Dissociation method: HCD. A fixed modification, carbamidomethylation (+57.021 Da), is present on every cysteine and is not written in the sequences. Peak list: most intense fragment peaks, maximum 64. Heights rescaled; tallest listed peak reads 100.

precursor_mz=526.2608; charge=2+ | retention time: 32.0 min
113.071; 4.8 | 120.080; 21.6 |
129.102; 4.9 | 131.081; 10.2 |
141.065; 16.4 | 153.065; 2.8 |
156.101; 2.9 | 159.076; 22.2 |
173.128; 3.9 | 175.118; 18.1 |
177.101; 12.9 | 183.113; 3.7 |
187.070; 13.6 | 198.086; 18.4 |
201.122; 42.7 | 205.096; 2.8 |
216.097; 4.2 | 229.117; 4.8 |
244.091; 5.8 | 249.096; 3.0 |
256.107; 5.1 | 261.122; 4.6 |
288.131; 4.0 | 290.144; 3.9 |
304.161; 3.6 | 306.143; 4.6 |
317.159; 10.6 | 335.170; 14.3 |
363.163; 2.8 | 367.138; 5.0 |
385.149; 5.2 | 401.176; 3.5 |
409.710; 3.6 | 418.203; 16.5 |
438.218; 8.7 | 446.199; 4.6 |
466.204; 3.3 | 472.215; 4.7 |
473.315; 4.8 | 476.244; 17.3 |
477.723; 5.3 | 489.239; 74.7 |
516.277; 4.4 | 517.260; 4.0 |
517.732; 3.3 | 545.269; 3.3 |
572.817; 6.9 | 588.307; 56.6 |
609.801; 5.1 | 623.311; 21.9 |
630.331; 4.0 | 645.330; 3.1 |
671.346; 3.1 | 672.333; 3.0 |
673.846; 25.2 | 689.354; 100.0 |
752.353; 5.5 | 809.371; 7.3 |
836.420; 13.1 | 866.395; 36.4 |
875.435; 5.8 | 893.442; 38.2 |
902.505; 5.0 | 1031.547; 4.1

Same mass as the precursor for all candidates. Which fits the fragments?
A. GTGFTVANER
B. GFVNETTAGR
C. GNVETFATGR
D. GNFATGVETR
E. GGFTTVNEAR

Answer: A

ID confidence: 99%
Ions assigned: 120.080 = imm F | 131.081 = a2 | 141.065 = b2-H2O | 159.076 = b2 | 173.128 = int TV-CO | 175.118 = y1 | 177.101 = int GF-CO | 183.113 = int TV-H2O | 198.086 = b3-H2O | 201.122 = int TV | 205.096 = int GF | 216.097 = b3 | 244.091 = int NE | 288.131 = int TGF-H2O | 304.161 = y2 | 306.143 = int TGF | 335.170 = a4 | 363.163 = b4 | 401.176 = y3-NH3 | 409.710 = y7-H2O 2+ | 418.203 = y3 | 438.218 = y8-H2O 2+ | 446.199 = b5-H2O | 472.215 = y4-NH3 | 489.239 = y4 | 545.269 = b6-H2O | 588.307 = y5 | 671.346 = y6-H2O | 672.333 = y6-NH3 | 689.354 = y6 | 836.420 = y7 | 875.435 = y8-H2O | 893.442 = y8